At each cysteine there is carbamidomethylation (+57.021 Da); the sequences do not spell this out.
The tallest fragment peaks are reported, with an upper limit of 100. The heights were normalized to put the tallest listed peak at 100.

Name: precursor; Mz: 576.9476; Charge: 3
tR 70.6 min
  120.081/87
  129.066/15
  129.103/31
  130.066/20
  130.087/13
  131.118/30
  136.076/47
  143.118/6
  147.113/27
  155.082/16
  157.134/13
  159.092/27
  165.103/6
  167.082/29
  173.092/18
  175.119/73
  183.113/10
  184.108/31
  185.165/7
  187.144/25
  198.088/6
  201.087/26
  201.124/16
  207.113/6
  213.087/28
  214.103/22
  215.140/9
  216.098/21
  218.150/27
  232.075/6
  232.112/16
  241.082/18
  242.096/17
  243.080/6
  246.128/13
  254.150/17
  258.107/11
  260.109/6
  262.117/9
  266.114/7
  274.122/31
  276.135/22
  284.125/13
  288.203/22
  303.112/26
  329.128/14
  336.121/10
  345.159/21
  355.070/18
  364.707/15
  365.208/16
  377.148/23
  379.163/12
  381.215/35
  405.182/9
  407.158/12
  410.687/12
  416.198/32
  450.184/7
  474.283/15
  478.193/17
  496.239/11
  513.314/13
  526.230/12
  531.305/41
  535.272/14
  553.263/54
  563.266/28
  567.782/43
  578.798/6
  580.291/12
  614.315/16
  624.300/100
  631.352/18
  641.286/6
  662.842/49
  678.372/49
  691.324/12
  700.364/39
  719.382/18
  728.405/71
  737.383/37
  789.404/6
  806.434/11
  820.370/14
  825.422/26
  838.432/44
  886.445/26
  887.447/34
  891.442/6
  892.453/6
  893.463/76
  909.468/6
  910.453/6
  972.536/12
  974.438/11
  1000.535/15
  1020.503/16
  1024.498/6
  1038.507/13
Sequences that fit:
1. LCAAFQEATLAGDYAK | high
PTMs: only the fixed ones
Calculated mass: 1727.8189 Da
Precursor mass error: +1.2 ppm
Intensity explained: 37%
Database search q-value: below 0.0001
From protein: 4-hydroxy-tetrahydrodipicolinate synthase (dapA, A1AZX2)
Neutral mass: 1727.821 Da
Marked peaks: 120.08 = imm F; 129.10 = y1-H2O+; 130.09 = y1-NH3+; 136.08 = imm Y; 147.11 = y1+; 201.12 = y2-NH3+; 218.15 = y2+; 246.13 = a2+; 274.12 = b2+; 303.11 = CAA internal; 336.12 = GDY internal; 345.16 = b3+; 381.22 = y3+; 407.16 = AGDY internal; 416.20 = b4+; 450.18 = CAAF internal; 496.24 = y4+; 535.27 = a5+; 553.26 = y5+; 563.27 = b5+; 624.30 = y6+; 691.32 = b6+; 737.38 = y7+; 820.37 = b7+; 838.43 = y8+; 892.45 = y9-NH3+; 909.47 = y9+; 974.44 = b9-H2O+; 1020.50 = y10-H2O+; 1038.51 = y10+

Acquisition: Organism(s): Paracoccus denitrificans PD1222. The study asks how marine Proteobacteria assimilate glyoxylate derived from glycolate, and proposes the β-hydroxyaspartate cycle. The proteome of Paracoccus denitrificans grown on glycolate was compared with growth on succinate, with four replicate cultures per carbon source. The sample: strain: PD1222; material: cells; time: mid-exponential phase; extract: SDS lysate, tryptic peptides (SP3). Digest: trypsin. MS used: Q Exactive.